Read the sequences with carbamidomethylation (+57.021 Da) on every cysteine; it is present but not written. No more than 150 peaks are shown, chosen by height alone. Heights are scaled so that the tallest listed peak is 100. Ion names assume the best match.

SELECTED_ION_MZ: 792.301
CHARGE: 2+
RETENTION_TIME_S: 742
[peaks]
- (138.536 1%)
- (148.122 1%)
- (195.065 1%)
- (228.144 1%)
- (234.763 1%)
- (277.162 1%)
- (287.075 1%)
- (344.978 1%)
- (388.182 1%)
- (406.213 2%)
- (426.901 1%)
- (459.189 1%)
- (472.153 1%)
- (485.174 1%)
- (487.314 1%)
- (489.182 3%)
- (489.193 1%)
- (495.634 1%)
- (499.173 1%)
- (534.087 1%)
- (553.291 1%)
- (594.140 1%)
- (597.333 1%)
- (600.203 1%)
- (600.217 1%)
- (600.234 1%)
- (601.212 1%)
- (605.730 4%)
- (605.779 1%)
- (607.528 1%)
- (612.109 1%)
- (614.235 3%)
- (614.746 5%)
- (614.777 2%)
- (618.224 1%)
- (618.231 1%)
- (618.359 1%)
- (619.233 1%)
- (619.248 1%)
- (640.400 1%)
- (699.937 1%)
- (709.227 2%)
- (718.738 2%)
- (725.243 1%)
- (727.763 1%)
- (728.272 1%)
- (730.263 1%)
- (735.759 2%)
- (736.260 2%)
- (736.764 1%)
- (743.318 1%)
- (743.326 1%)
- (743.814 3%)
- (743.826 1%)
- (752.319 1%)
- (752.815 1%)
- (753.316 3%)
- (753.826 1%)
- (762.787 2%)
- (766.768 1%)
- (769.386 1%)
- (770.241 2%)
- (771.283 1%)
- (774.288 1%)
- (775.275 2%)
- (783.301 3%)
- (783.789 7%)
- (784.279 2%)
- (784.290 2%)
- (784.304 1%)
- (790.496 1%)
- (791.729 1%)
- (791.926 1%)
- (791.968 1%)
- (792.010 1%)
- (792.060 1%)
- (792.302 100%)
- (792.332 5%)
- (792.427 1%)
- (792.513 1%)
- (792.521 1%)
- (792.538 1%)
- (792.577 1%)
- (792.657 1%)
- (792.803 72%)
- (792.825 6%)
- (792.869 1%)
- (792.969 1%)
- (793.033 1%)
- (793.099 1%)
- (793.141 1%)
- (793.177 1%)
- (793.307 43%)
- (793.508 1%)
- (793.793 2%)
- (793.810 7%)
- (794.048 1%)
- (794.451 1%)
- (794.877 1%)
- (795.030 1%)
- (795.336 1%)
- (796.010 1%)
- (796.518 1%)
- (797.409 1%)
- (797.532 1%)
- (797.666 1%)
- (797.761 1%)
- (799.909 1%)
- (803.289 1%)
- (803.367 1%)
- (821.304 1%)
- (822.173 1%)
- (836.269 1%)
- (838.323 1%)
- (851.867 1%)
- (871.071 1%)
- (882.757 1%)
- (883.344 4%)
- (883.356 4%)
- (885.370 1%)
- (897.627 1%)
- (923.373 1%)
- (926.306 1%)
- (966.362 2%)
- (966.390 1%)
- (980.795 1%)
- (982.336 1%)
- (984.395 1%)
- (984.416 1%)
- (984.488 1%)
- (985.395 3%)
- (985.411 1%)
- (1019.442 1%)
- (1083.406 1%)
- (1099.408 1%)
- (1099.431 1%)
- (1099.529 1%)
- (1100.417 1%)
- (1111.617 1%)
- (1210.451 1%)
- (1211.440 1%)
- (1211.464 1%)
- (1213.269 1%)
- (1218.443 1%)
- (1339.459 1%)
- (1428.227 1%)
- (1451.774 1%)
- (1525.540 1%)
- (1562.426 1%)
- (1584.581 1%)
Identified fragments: 489.182 is y3 +Y[Phospho]AR, 618.231 is y4 +E, 883.344 is y6 +HQ, 984.395 is y7 +T, 1099.431 is y8 +D, 614.235 is y9++ +Q, 735.759 is y10++ +Y[Phospho], 485.174 is b3 +LY[Phospho]Q, 600.203 is b4 +D, 838.323 is b6 +TH, 966.362 is b7 +Q, 228.144 is y2-H2O, 472.153 is y3-NH3, 600.217 is y4-H2O, 601.212 is y4-NH3, 966.390 is y7-H2O, 1210.451 is y9-NH3, 605.730 is y9-NH3++, 743.318 is prec-H3PO4++, 783.301 is prec-H2O++, 783.789 is prec-NH3++, 792.302 is prec++, 736.260 is y10++ iso1, 736.764 is y10++ iso2, 784.290 is prec-NH3++ iso1
Potential peptides:
* LY[Phospho]QDTHQEY[Phospho]AR, probability 99%
Modifications: phosphorylation on Y2 and phosphorylation on Y9
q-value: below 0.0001

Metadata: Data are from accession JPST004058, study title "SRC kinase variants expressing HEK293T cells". Sampled organism(s): Homo sapiens. Sample conditions: strain: HEK293T; material: cell lysate; extract: TiO2 phosphopeptide enrichment. Proteins were subjected to digestion with trypsin.